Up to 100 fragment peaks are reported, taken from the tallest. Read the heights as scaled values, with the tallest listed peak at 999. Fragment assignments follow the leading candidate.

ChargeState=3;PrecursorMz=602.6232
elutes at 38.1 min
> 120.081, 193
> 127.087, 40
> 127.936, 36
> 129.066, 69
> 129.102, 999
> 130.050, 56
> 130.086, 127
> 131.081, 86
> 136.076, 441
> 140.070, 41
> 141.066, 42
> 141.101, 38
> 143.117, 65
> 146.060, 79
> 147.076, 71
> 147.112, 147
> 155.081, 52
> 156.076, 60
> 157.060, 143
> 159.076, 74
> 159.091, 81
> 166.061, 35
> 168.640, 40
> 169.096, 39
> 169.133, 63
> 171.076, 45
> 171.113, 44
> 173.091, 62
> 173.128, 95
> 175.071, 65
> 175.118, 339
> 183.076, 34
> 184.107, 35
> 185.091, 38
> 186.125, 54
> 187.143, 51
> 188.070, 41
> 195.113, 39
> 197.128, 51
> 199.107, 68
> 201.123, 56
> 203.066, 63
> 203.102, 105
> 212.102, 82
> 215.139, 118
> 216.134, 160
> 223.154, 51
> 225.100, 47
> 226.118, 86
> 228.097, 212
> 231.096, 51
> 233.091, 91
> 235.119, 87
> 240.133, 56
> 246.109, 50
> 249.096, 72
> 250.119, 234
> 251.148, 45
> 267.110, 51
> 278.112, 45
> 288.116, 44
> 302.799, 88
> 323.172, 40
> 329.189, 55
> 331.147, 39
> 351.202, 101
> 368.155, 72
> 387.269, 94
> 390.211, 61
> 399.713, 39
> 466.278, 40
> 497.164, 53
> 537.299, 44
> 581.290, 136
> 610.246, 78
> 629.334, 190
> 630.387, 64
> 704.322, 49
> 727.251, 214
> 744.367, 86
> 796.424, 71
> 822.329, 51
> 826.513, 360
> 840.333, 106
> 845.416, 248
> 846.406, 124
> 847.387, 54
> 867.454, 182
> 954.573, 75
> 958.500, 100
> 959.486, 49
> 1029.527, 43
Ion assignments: y1-H2O at 129.102 | b6 at 727.251 | F immonium at 120.081 | y8 at 867.454 | y1 at 147.112 | y5 at 581.290 | y1-NH3 at 130.086 | b7 at 840.333 | a2 at 203.102 | y3 at 351.202 | b3 at 368.155 | y7 at 796.424 | b7-H2O at 822.329 | b2 at 231.096
Best match: TEHEDDLVASKTEGFK (99%)
Molecular formula: C77H120N20O30; Theoretical neutral mass: 1804.8479 Da; Share of listed intensity explained: 28%; Backbone bonds with an ion: 9 of 15; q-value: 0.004; Measured neutral mass: 1804.848 Da; Order not fixed by the main ion series: T1-E2, E4-D6, S10-K11, T12-E13, G14-F15

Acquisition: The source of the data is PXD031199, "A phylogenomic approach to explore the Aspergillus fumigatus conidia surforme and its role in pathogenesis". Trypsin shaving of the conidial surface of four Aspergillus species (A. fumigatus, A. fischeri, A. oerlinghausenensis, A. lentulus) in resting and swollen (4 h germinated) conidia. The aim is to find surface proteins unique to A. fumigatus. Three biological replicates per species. Sample conditions: material: conidial surface peptides (trypsin shaving); medium: potato dextrose agar. Proteins were proteolysed with trypsin. Analysis was carried out on Q Exactive HF.